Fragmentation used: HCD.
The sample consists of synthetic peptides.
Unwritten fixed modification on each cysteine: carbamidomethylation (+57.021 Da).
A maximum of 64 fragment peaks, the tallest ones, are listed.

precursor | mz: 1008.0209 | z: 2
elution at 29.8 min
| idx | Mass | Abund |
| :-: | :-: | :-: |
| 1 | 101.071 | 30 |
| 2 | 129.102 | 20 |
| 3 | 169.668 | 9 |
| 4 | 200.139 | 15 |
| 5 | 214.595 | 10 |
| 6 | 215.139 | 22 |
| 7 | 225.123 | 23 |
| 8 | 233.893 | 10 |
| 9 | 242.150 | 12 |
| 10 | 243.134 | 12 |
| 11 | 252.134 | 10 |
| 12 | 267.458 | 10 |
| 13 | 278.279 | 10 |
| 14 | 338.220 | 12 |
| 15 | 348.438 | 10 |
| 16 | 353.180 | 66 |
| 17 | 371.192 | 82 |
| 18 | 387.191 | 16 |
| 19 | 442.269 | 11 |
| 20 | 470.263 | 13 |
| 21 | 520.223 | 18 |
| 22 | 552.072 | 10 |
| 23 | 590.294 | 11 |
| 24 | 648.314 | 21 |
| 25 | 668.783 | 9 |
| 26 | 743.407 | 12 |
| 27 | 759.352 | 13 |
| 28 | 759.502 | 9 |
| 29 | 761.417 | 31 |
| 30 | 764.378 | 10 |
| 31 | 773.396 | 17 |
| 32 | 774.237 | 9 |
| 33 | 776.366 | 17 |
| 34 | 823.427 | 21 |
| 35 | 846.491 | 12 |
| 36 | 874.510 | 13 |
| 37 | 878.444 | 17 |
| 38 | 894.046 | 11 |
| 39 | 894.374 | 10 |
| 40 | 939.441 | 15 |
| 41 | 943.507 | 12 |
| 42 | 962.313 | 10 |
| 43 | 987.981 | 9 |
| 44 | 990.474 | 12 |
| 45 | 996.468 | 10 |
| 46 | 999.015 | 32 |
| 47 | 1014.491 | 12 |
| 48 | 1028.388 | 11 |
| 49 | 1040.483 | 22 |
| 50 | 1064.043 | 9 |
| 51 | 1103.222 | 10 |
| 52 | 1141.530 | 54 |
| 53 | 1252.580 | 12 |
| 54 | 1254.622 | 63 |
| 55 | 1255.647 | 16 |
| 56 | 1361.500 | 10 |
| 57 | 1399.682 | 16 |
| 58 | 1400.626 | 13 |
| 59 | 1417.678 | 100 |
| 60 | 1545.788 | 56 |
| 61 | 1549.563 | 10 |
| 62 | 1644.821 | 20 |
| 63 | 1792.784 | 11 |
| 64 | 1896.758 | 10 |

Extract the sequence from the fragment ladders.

For the precursor at m/z 1008.0209 in charge state 2+, the neutral mass is 2014.027 Da.

Reading from the C-terminal end, the y series starts at water plus a proton (19.018):
y 520.223: +501.205 = a gap, not read here
y 648.314: +128.091 = K
y 776.366: +128.052 = Q
y 939.441: +163.075 = Y
y 1040.483: +101.042 = T
y 1141.530: +101.047 = T
y 1254.622: +113.092 = L/I
y 1417.678: +163.056 = Y
y 1545.788: +128.110 = K
Final y -> MH+: 469.25 = a gap, not read here

The b-ion series, read from the N-terminus, with a start of 1.007 (one proton):
b2 243.134: +242.127 = a gap (could be E + L/I, or K + N, in either order)
b3 371.192: +128.058 = Q
b4 470.263: +99.071 = V
b6 761.417: +291.154 = a gap (could be K + Y, in either order)
b7 874.510: +113.093 = L/I

Reading, N- to C-terminus: <242.127>QVKYLTTYQK<501.205> (unresolved stretches are given as masses). Read L as L or I.

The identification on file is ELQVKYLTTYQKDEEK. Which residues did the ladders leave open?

242.127 = EL (calculated 242.127)
501.205 = DEEK (calculated 501.207)
Whole peptide: calculated 2014.026 Da, measured 2014.027.

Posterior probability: 0.99
Assignments: 101.071 is imm(Q), 129.102 is y1-H2O, 215.139 is a2, 225.123 is b2-H2O, 242.150 is LQ internal, 243.134 is b2, 353.180 is b3-H2O, 371.192 is b3, 387.191 is y3-H2O, 470.263 is b4, 520.223 is y4, 648.314 is y5, 743.407 is b6-H2O, 759.352 is y6-NH3, 761.417 is b6, 764.378 is y12-H2O(2+), 773.396 is y12(2+), 776.366 is y6, 874.510 is b7, 878.444 is y14-NH3(2+), 939.441 is y7, 943.507 is y15(2+), 999.015 is precursor-H2O(2+), 1040.483 is y8, 1141.530 is y9, 1254.622 is y10, 1399.682 is y11-H2O, 1417.678 is y11, 1545.788 is y12, 1644.821 is y13